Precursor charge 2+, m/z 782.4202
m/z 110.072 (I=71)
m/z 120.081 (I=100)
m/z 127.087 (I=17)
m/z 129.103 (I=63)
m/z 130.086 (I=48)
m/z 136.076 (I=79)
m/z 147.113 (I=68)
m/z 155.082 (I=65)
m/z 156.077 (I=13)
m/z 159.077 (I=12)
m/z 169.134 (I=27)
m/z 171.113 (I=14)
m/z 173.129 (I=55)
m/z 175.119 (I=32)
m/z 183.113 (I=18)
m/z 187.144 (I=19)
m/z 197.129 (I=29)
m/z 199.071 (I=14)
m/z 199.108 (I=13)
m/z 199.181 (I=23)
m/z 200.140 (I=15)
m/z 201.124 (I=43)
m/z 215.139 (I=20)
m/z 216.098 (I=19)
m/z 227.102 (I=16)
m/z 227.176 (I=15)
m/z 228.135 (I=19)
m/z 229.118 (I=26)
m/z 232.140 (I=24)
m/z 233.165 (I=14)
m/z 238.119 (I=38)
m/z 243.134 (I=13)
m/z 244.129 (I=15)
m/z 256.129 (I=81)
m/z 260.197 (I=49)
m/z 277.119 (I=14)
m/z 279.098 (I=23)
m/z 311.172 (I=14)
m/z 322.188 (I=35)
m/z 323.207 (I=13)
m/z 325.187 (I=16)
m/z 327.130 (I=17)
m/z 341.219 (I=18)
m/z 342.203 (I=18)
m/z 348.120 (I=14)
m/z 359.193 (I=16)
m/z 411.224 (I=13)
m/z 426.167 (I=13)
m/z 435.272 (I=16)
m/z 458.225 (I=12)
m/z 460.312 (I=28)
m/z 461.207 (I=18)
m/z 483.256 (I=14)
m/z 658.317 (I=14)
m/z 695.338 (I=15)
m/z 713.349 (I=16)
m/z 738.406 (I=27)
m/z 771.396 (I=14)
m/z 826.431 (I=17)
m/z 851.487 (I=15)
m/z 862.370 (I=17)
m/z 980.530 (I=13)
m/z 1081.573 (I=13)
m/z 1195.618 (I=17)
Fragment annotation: 147.113 is y1+ | 260.197 is y2+ | 460.312 is y4+ | 738.406 is y6+ | 851.487 is y7+ | 980.530 is y8+ | 1081.573 is y9+ | 1195.618 is y10+ | 155.082 is b2+ | 256.129 is b3+ | 483.256 is b5+ | 713.349 is b7+ | 826.431 is b8+ | 129.103 is y1-H2O+ | 130.086 is y1-NH3+ | 238.119 is b3-H2O+ | 695.338 is b7-H2O+ | 127.087 is a2+ | 228.135 is a3+ | 458.225 is int LNTE | 136.076 is imm. Y
Likeliest peptide: PGTLNTEIYDSIIK
Confidence in the match: almost certain
Mods: none; Molecular formula: C70H114N16O24; Calculated monoisotopic mass: 1562.8192 Da; Error: +4.3 ppm; Matched intensity: 43%; Bonds covered: 10 of 13; Source protein: Cysteine synthase (cysK, P63870); Residues: 231-244; Organism: Staphylococcus aureus

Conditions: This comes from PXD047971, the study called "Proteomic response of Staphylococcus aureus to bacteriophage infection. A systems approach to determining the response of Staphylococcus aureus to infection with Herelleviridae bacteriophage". Sampled organism(s): Staphylococcus aureus. The sample: strain: SA191REV (sequence type 239); material: cells; medium: LB. enzyme=trypsin. The mass spectrometer used for acquisition was Q Exactive HF.